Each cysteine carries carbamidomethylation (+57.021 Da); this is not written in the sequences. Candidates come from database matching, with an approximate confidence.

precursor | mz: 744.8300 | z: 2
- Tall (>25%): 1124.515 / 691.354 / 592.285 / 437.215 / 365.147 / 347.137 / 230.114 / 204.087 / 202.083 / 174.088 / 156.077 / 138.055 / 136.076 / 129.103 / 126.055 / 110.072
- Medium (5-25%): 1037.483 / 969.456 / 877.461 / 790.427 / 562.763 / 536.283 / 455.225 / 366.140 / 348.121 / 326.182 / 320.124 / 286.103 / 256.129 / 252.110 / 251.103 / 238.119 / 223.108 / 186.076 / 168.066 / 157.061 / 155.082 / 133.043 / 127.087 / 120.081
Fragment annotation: 156.077 [y1+], 326.182 [y3+], 455.225 [y4+], 592.285 [y5+], 691.354 [y6+], 790.427 [y7+], 877.461 [y8+], 1037.483 [y9+], 1124.515 [y10+], 562.763 [y10++], 202.083 [b2+], 365.147 [b3+], 437.215 [y4-H2O+], 347.137 [b3-H2O+], 348.121 [b3-NH3+], 174.088 [a2+], 223.108 [int(SY-CO)], 251.103 [int(SY)], 110.072 [imm H], 133.043 [imm C(cam)], 136.076 [imm Y]
Proposed peptide: NSYSCSVVHEGLH, 0.99
Mods: only the fixed ones | Formula: C62H93N19O22S | Precursor error: -0.6 ppm | Matched intensity: 64% | Cleavages seen: 10 of 12 | Specificity: one end was not made by the enzyme

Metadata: Cleaved with trypsin. Acquisition details: instrument Q Exactive HF, fragmentation HCD.